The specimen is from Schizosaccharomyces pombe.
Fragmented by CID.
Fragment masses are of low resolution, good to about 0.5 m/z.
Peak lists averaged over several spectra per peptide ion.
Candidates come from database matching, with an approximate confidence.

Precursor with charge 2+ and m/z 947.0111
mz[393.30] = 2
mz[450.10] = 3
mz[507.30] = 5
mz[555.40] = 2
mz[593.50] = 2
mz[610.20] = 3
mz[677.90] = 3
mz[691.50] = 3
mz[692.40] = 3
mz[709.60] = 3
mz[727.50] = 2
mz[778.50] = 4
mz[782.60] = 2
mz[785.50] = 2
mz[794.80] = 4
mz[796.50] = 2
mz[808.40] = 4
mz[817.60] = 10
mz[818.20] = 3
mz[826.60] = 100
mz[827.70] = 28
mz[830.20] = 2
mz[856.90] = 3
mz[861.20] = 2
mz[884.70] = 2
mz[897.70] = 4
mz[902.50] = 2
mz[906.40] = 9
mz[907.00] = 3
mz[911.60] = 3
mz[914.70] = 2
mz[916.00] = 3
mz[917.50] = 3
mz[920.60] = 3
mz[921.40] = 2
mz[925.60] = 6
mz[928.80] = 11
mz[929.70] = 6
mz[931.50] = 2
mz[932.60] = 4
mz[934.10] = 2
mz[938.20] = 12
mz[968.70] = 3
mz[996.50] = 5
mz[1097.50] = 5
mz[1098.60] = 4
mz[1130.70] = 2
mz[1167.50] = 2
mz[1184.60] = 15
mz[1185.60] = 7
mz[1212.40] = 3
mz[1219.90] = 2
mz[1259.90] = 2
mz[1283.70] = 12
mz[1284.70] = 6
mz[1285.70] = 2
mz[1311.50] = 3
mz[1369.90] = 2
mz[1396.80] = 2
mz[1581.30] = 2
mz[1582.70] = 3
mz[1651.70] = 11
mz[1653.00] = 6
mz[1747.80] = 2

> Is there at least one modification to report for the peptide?
Yes. Reportable: oxidation on M11.

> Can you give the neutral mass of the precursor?
(m/z − 1.00728) × 2 = 1892.008 Da.

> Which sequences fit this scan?
QIPGTIVSTAM[Oxidation]TGINVFK, near certain, 99%

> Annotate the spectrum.
y3 = 393.30 | y4 = 507.30 | b6 = 610.20 | b7-H2O = 691.50 | b7-NH3 = 692.40 | b7 = 709.60 | b8 = 796.50 | y16-H2O 2+ = 817.60 | y16 2+ = 826.60 | b9 = 897.70 | y8 = 925.60 | parent-H2O 2+ = 938.20 | b10 = 968.70 | y9 = 996.50 | y11 = 1184.60 | y11 13C = 1185.60 | y12 = 1283.70 | y12 13C = 1284.70 | y13 = 1396.80 | b16-NH3 = 1582.70 | y16 = 1651.70

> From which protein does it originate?
Ribosome assembly protein rrb1 (rrb1, Q9P783), residues 459 to 476.